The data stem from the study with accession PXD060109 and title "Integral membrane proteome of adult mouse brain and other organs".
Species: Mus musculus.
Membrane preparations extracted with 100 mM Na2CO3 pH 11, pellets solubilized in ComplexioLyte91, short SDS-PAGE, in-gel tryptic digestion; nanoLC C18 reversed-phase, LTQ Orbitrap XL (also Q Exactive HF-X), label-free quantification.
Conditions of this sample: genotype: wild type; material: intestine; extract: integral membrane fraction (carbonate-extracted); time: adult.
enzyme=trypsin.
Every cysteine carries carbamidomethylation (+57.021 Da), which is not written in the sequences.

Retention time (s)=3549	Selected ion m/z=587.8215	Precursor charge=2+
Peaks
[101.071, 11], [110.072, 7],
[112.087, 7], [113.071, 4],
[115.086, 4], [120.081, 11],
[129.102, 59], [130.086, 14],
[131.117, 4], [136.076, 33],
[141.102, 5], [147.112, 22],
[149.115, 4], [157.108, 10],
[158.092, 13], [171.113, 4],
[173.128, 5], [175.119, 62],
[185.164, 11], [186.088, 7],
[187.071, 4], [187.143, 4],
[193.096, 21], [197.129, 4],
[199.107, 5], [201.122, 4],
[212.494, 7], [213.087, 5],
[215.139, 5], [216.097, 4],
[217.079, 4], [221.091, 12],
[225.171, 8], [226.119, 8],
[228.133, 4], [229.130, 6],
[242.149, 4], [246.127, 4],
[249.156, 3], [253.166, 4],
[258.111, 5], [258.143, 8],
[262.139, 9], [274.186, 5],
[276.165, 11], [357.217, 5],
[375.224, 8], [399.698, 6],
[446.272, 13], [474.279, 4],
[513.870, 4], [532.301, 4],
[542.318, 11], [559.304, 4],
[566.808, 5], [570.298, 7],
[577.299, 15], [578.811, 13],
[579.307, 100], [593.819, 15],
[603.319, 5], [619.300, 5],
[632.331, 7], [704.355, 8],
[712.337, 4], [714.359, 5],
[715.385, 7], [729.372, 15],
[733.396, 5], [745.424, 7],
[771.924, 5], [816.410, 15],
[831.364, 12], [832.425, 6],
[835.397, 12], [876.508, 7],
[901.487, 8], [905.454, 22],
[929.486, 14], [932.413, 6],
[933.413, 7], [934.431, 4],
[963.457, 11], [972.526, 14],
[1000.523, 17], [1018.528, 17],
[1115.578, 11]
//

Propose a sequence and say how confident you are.
RICLGESIAR [0.99]

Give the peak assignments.
Imm-R-NH3 at 112.087; y1-H2O at 157.108; y1-NH3 at 158.092; y1 at 175.119; y2-NH3 at 229.130; b2-NH3 at 253.166; b7-H2O^2 at 399.698; y4 at 446.272; p-H2O^2 at 578.811; p-NH3^2 at 579.307; y6 at 632.331; b6-NH3 at 712.337; b6 at 729.372; y7 at 745.424; b7 at 816.410; a8 at 901.487; y8 at 905.454; b8 at 929.486; a9 at 972.526; b9 at 1000.523; y9 at 1018.528

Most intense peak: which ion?
The peak at m/z 579.307 is assigned to p-NH3^2, which represents the whole peptide after loss of ammonia.